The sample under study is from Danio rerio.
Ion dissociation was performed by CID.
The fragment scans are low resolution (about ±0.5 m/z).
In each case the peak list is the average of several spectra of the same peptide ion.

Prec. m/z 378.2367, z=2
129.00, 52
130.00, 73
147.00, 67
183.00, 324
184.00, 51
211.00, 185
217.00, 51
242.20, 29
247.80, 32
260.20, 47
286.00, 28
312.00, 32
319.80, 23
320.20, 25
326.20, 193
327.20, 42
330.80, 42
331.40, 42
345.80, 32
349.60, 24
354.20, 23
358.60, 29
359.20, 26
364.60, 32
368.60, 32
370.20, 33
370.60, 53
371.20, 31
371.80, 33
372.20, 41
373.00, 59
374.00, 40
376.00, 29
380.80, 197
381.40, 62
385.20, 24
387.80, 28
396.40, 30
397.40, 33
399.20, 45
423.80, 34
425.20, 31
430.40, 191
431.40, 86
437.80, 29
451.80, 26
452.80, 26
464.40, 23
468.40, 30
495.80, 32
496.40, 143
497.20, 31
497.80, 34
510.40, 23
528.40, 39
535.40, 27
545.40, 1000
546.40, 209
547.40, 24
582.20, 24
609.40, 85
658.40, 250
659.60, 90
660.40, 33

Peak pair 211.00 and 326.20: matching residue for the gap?
A gap of 115.20 fits aspartate (D), residue mass 115.03.

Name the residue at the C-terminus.
It is lysine (K).

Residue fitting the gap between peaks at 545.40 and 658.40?
With a residue mass of 113.08, leucine or isoleucine (L/I) matches the gap of 113.00.

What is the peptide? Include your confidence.
PLDVALK
Confidence: 99%
Runners-up: none close

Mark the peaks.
{"147.00": "y1 +K", "260.20": "y2 +L", "331.40": "y3 +A", "430.40": "y4 +V", "545.40": "y5 +D", "658.40": "y6 +L", "211.00": "b2 +PL", "326.20": "b3 +D", "425.20": "b4 +V", "496.40": "b5 +A", "609.40": "b6 +L", "183.00": "a2", "497.20": "b5 isotope", "546.40": "y5 isotope", "659.60": "y6 isotope"}

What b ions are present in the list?
b2, b3, b4, b5 and b6.

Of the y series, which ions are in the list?
y1, y2, y3, y4, y5 and y6.

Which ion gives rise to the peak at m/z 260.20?
Peak m/z 260.20 -> y2: the last 2 residues (LK), charge 1+.